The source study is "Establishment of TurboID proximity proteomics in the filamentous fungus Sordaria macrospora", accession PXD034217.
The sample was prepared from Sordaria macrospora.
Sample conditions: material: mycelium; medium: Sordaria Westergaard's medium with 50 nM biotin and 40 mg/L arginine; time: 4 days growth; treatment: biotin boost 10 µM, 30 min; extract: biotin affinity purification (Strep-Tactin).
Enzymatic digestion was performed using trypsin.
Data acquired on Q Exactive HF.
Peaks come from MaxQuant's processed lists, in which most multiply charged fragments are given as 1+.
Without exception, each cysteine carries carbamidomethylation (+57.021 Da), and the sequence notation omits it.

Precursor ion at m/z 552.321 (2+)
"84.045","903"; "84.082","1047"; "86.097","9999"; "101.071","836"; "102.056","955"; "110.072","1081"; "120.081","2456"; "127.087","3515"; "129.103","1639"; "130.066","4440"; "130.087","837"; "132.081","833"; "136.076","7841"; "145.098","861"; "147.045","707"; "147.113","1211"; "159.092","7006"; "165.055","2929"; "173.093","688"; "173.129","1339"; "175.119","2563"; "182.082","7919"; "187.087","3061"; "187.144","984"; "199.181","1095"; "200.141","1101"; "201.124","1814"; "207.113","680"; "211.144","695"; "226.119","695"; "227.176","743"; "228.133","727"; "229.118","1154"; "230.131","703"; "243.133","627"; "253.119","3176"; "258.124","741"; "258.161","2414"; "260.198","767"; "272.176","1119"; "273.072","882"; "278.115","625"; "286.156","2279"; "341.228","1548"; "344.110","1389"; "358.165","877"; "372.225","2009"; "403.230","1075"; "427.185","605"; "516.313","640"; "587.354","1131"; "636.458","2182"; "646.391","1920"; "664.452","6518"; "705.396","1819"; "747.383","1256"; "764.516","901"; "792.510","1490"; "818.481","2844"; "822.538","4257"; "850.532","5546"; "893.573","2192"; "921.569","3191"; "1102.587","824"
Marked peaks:
y1 +K: 147.113
y2 +I: 260.198
y6: 705.396
y7 +L: 818.481
b2 +VW: 286.156
y1-H2O: 129.103
y1-NH3: 130.087
a2: 258.161
Imm-Q-NH3: 84.045
Imm-K-NH3: 84.082
Imm-L/I: 86.097
Imm-Q: 101.071
Imm-W: 159.092
Call: VWLSMVQIK (0.98)
PTMs: none | Chemical formula: C52H86N12O12S | Cleavages seen: 4 of 8 | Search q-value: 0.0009 | Source protein: BRO domain-containing protein 1 (SMACR_01835, A0A8S9A5V3) | Measured neutral mass: 1102.627 Da